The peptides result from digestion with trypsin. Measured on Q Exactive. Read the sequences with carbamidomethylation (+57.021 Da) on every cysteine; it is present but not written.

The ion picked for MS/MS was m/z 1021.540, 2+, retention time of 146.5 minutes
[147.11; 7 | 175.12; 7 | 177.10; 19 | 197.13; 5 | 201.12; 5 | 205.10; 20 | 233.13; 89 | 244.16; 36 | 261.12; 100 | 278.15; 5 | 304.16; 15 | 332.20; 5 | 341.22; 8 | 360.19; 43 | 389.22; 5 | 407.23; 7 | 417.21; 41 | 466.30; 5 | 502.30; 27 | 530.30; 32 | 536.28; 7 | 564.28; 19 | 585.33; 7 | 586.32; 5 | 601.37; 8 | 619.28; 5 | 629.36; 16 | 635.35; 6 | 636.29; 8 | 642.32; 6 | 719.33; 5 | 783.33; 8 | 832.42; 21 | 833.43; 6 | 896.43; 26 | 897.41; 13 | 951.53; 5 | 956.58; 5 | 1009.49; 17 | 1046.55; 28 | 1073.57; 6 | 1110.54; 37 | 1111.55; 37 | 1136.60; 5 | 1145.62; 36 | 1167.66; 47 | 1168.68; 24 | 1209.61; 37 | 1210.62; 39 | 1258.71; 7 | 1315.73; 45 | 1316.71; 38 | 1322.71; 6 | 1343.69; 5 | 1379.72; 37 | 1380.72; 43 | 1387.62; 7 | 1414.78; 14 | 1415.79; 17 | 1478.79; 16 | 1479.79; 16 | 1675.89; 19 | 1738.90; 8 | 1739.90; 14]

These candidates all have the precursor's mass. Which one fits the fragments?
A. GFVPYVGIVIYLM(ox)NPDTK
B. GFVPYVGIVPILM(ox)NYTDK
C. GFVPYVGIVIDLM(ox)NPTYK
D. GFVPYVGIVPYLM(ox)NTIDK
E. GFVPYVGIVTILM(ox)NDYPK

E, which is GFVPYVGIVTILM(ox)NDYPK. Matched b and y ions per candidate: 10 for A, 10 for B, 10 for C, 10 for D and 16 for E.

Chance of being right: 99%
Matched peaks: 147.11 (y1), 244.16 (y2), 407.23 (y3), 636.29 (y5), 783.33 (y6), 896.43 (y7), 1009.49 (y8), 1110.54 (y9), 1209.61 (y10), 1322.71 (y11), 1379.72 (y12), 1478.79 (y13), 1738.90 (y15), 205.10 (b2), 304.16 (b3), 564.28 (b5), 619.28 (y5-NH3), 719.33 (y6-CH4SO), 832.42 (y7-CH4SO), 1046.55 (y9-CH4SO), 1145.62 (y10-CH4SO), 1258.71 (y11-CH4SO), 1414.78 (y13-CH4SO), 177.10 (a2), 536.28 (a5), 360.19 (int VPY), 417.21 (int PYVG), 530.30 (int PYVGI), 629.36 (int PYVGIV), 1111.55 (y9 M+1), 1210.62 (y10 M+1), 1380.72 (y12 M+1), 1415.79 (y13-CH4SO M+1), 1479.79 (y13 M+1), 1739.90 (y15 M+1)